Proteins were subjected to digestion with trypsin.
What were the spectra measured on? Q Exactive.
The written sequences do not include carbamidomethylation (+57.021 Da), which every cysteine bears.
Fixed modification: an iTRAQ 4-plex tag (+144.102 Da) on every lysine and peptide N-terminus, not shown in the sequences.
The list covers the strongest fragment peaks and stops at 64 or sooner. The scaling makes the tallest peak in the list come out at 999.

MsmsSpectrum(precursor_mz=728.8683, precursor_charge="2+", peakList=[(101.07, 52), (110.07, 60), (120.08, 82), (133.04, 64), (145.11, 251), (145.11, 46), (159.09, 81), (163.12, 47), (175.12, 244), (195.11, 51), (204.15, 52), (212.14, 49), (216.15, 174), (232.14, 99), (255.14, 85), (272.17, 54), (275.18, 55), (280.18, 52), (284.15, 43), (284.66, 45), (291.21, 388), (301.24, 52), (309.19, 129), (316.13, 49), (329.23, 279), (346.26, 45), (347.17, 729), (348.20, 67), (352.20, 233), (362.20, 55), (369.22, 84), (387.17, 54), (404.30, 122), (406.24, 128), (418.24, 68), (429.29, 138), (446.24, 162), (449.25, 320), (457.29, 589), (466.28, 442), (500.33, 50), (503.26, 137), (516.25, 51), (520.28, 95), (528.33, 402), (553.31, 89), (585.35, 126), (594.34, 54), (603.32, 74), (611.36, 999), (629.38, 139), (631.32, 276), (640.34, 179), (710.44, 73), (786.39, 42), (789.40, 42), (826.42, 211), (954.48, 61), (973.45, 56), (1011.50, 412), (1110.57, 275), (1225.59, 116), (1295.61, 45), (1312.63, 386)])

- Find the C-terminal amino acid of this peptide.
  R (arginine).

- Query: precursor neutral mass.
  Mass (neutral) 1455.722 Da, computed as (m/z − 1.00728) × 2.

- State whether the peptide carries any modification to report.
  Negative.

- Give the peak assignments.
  {"y1": 175.12, "y2": 272.17, "y3": 369.22, "y4": 466.28, "y5": 553.31, "y6": 640.34, "y7": 826.42, "y8": 954.48, "y9": 1011.50, "y10": 1110.57, "y11": 1225.59, "b1": 232.14, "b2": 347.17, "b3": 446.24, "b4": 503.26, "b5": 631.32, "y2-NH3": 255.14, "y3-NH3": 352.20, "y4-NH3": 449.25, "b8-H2O": 973.45, "a1": 204.15, "a3": 418.24, "a5": 603.32, "internal-PP": 195.11, "imm(Q)": 101.07, "imm(W)": 159.09, "whole tag": 145.11}

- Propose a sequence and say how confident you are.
  SDVGQWSSPPPR
Estimated probability: 0.99
Other contenders: none found

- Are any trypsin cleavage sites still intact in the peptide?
  None present.

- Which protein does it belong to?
  Complement decay-accelerating factor, GPI-anchored (Cd55, Q61475), residues 272 to 283.

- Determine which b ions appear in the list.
  b1, b2, b3, b4 and b5.